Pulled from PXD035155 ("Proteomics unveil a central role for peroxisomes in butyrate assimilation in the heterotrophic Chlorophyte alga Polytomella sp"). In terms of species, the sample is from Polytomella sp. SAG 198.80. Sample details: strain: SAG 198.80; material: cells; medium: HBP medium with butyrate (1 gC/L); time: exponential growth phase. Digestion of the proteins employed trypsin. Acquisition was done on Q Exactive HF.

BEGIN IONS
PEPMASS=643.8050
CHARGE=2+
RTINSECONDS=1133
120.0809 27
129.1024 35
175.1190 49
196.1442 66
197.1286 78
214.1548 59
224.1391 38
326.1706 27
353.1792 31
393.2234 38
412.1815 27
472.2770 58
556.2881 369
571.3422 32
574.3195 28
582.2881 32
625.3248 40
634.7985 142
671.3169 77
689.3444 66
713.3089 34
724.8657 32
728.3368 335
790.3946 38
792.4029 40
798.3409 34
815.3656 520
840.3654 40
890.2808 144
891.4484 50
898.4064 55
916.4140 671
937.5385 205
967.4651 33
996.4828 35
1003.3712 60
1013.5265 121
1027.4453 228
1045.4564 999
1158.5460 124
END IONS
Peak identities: 120.08 is imm. F | 175.12 is y1 | 214.15 is a2 | 224.14 is b2-H2O | 353.18 is b3-H2O | 393.22 is y3 | 556.29 is y4 | 634.80 is parent-H2O++ | 671.32 is y5 | 713.31 is b7-H2O | 728.34 is y6 | 798.34 is y7-NH3 | 815.37 is y7 | 898.41 is y8-H2O | 916.41 is y8 | 1027.45 is y9-H2O | 1045.46 is y9 | 1158.55 is y10
Putative peptide: QLETSGDYAFR [99%]
Modifications: none | Matched intensity: 75% | Bonds covered: 9 of 10 | Neutral mass: 1285.595 Da | Stretches of unproven order: A9-F10